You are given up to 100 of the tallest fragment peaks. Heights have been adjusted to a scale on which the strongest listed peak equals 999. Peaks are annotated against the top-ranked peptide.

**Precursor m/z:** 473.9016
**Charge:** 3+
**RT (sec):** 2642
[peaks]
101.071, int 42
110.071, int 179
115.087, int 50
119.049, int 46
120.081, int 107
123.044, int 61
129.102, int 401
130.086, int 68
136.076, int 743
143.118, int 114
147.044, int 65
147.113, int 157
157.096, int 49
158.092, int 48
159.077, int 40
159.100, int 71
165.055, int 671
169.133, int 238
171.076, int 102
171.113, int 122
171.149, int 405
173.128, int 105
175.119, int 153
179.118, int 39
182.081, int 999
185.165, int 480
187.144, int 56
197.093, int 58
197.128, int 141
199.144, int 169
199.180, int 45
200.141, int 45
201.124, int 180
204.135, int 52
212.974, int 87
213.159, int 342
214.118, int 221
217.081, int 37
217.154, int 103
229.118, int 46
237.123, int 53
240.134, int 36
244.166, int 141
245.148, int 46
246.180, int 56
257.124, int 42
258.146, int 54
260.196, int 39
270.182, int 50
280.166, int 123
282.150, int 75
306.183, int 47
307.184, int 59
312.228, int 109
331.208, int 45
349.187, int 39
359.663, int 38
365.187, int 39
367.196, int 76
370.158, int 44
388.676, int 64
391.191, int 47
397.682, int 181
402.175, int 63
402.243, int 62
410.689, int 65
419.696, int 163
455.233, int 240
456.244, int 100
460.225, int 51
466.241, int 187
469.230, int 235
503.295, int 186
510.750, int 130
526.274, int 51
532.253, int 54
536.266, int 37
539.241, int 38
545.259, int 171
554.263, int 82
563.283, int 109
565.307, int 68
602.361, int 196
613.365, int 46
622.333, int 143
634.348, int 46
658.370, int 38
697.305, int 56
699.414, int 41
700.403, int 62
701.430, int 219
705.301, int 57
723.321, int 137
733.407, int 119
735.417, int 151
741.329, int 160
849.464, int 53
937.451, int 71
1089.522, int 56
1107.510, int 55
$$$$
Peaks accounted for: y1 +Y (182.081), b3 +TYH (402.175), b4 +H (539.241), b6 +TT (741.329), b7++ +P (419.696), b8 +V (937.451), b8++ (469.230), b6-H2O (723.321), b7-H2O++ (410.689), b8-H2O++ (460.225), b9-H2O++ (510.750), b10-H2O++ (554.263), a2 (237.123), imm H (110.071), imm Y (136.076)
Peptide matches:
  TYHHTTPVTSLY (very high)
Error: -0.0 ppm
Share of listed intensity explained: 25%
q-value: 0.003
Protein match: Alanine--glyoxylate aminotransferase (AGXT, A7MBF1)
Taxon: Bos taurus
Peptide ends: one end was not made by the enzyme

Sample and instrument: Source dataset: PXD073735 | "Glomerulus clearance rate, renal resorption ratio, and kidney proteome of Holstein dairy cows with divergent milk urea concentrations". The origin of the sample is Bos taurus. The peptides result from digestion with trypsin. The experiment used Q Exactive HF as its mass spectrometer.